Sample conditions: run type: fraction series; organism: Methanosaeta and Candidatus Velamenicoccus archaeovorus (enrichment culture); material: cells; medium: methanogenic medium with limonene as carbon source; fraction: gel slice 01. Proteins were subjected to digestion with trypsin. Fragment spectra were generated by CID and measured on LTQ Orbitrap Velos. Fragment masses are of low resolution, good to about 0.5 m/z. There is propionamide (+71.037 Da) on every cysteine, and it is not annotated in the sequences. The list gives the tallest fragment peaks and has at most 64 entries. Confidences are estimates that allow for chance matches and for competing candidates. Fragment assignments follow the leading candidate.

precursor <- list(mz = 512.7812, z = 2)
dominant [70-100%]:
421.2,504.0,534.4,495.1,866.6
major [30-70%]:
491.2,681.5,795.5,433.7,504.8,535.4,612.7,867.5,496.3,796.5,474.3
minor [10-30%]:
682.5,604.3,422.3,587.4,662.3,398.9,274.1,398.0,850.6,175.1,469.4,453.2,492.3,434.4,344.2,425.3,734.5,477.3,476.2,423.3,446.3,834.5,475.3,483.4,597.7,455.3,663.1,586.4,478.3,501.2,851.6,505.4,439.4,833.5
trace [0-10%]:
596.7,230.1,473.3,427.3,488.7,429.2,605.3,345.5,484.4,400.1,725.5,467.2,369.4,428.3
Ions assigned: y(1) (175.1); y(2) (274.1); y(3) (421.2); y(4) (534.4); y(5) (681.5); y(6) (795.5); y(7) (866.6); y(7)++ (433.7); y(8)++ (469.4); b(3) (230.1); b(4) (344.2); b(5) (491.2); b(6) (604.3); b(8) (850.6); b(5)-H2O (473.3); b(5)-NH3 (474.3); b(6)-H2O (586.4); parent-H2O++ (504.0); y(3) M+1 (422.3); b(5)-NH3 M+1 (475.3); b(5) M+1 (492.3); y(4) M+1 (535.4); b(6) M+1 (605.3); b(8) M+1 (851.6); y(7) M+1 (867.5)
Assignment: SAANFIFVR
Confidence in the match: very high, 99%
Mods: none
Molecular formula: C48H73N13O12